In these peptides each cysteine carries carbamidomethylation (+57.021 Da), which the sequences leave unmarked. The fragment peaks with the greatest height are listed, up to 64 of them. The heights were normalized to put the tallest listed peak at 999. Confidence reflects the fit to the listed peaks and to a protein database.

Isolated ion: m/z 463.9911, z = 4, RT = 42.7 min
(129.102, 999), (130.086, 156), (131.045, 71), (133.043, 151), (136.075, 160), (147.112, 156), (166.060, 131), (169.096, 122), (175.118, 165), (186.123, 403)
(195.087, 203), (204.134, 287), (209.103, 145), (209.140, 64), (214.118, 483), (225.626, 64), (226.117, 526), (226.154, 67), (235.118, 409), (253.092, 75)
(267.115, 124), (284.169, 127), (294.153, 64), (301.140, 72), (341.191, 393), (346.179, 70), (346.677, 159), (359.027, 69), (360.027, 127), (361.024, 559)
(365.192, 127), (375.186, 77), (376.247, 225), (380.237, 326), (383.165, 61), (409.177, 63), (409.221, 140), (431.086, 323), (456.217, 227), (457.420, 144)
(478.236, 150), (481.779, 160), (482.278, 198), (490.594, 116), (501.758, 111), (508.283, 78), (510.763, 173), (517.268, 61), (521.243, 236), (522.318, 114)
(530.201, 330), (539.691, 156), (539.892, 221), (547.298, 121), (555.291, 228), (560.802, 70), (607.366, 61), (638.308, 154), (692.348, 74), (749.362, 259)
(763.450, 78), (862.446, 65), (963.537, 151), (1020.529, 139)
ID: [+43.0058]-DKPHVNVGTIGHVDHGK
Conf.: almost certain
Lower-ranked matches: none
Modifications: carbamylation on the N-terminus; Formula: C79H125N27O25; Mass error: +0.7 ppm; Intensity explained: 39%; Bonds covered: 11 of 16; Source protein: Elongation factor Tu, mitochondrial (TUFM, P49411); Position in protein: 57-73
Ion assignments: 129.102: y1-H2O+ | 130.086: y1-NH3+ | 131.045: a1+ | 147.112: y1+ | 186.123: y2-H2O+ | 204.134: y2+ | 294.153: internal GHV | 341.191: y3+ | 346.677: y6++ | 375.186: y7++ | 409.221: internal TIGH | 456.217: y4+ | 490.594: y14+++ | 501.758: y10-H2O++ | 510.763: y10++ | 521.243: b4+ | 547.298: internal PHVNV | 555.291: y5+ | 692.348: y6+ | 749.362: y7+ | 862.446: y8+ | 1020.529: y10+

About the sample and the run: Species: Homo sapiens. Recorded for this sample: material: cultured cells; fraction: HILIC fraction 13. Digested with trypsin. Precursors were fragmented using HCD.